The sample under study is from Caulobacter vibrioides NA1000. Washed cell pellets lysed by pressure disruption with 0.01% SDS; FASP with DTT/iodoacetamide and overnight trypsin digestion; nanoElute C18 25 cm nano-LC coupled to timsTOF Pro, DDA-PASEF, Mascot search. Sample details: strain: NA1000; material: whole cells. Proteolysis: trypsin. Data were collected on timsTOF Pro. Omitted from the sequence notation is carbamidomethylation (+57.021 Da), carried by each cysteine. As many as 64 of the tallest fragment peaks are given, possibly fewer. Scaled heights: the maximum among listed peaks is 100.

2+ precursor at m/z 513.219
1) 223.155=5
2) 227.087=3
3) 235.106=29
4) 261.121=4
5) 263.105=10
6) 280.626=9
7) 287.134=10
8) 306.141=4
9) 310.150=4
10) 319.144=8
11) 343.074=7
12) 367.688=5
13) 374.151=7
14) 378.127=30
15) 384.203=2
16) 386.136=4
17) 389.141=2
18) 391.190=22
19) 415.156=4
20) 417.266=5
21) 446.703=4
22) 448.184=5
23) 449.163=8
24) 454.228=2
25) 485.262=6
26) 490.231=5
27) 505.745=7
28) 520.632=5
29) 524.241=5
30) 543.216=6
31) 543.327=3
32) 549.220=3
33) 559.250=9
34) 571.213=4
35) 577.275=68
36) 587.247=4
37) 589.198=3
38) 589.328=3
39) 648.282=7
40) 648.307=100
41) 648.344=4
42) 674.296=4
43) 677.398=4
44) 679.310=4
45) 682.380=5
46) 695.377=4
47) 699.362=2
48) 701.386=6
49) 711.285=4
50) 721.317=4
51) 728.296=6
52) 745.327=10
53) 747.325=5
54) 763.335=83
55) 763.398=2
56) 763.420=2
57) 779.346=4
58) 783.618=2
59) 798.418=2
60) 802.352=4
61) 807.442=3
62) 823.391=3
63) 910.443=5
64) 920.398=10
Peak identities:
a2	235.106
b2	263.105
y4-NH3 2+	280.626
y2-NH3	287.134
b3	378.127
y3	391.190
y7-H2O 2+	446.703
b4	449.163
y4	577.275
y5	648.307
y6-H2O	745.327
y6	763.335
Proposed peptide: DFDAWSER (99%)
PTMs: none
Calculated mass: 1024.4250 Da
Bond coverage: 4 of 7
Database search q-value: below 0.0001
Order taken from the database: D1-F2, S6-R8